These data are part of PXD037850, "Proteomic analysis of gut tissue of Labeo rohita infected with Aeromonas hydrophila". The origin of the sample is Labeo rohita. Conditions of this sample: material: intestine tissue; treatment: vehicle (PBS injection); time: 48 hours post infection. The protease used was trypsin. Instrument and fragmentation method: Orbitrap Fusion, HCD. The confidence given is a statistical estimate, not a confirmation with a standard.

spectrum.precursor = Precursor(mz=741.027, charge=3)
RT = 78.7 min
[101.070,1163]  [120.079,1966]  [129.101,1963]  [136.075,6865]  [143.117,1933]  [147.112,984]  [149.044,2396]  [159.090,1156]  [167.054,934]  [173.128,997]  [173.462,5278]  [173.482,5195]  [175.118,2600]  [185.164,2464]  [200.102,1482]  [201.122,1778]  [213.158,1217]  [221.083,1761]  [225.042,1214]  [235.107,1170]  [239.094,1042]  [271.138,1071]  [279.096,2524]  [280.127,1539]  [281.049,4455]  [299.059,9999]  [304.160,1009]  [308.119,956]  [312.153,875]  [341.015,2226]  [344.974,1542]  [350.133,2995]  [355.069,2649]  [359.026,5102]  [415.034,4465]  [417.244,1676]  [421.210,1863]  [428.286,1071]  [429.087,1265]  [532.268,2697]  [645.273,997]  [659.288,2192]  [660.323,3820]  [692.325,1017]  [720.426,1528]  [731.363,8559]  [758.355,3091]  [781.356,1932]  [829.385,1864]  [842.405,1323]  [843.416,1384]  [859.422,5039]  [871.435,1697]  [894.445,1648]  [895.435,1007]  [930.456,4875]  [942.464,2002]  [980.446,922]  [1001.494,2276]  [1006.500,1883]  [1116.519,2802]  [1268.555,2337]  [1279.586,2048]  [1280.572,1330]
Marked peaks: y_1 +R = 175.118; y_2 +E = 304.160; y_3 +I = 417.244; y_4 +D = 532.268; y_5 +Q = 660.323; y_6 +A = 731.363; y_7 +Q = 859.422; y_8 +A = 930.456; y_9 +A = 1001.494; y_10 +D = 1116.519; y_11 +Y = 1279.586; b_2 +IS = 201.122; b_6 = 659.288; b_7 +V = 758.355; b_8 +L = 871.435; b_9 +A = 942.464; y_7-18^2+ = 421.210; b_3-18 = 312.153; a_2 = 173.128; internal AAQ = 271.138; internal AYD = 350.133; imm Q = 101.070; imm Y = 136.075
Interpretation: ISEEAEVLAYDAAQAQDIER
ID confidence: high
Calculated monoisotopic mass: 2220.0546 Da
Matched intensity: 42%
Bonds covered: 15 of 19
Protein match: NADH dehydrogenase [ubiquinone] 1 alpha subcomplex subunit 10, mitochondrial (ROHU_018813, A0A498NBA5)
Organism: Labeo rohita
Precursor neutral mass: 2220.059 Da